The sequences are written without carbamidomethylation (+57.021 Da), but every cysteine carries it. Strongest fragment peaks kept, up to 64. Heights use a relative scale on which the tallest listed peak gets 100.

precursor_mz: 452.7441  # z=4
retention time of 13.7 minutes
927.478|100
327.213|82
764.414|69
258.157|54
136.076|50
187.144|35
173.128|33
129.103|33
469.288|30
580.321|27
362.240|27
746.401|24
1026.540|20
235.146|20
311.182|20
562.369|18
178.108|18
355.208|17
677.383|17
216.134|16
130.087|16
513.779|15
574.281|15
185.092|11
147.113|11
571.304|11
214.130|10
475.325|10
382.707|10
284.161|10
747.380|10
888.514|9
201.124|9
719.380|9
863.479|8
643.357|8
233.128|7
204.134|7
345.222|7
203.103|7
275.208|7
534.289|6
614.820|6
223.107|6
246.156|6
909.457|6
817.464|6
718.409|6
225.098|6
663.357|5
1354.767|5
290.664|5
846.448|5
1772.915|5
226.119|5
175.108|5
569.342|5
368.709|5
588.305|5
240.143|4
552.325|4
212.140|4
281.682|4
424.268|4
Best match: RTPPQTTVYSDSLSKK (firm)
Mods: none
Molecular formula: C78H130N22O27
Matched intensity: 71%
Bonds covered: 12 of 15
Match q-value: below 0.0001
From protein: Mediator of RNA polymerase II transcription subunit 1 (SMACR_05560, A0A8S8ZW10)
Protein's organism: Sordaria macrospora
Neutral mass: 1806.947 Da
Matched peaks:
129.103: y1-H2O
130.087: y1-NH3
136.076: imm. Y
147.113: y1
173.128: internal-TV-CO
175.108: internal-TT-CO
178.108: b3++
185.092: internal-TT-H2O
201.124: internal-TV
203.103: internal-TT
216.134: internal-SK
226.119: internal-PQ
240.143: b2-H2O
258.157: b2
275.208: y2
281.682: y5++
290.664: b5++
327.213: a3
355.208: b3
362.240: y3
382.707: y7++
475.325: y4
513.779: y9++
552.325: a5
580.321: b5
614.820: y11++
663.357: b6-H2O
677.383: y6
746.401: y7-H2O
764.414: y7
863.479: b8-H2O
927.478: y8
1026.540: y9

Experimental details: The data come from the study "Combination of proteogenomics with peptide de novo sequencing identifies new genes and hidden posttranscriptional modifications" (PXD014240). Material from Sordaria macrospora was analysed. Sample details: strain: R19027 (wild type); genotype: wild type; genome: PRJNA391581; material: mycelium; time: 7 days; medium: BMM liquid medium; method: trypsin digestion, pH 8. Enzyme: trypsin.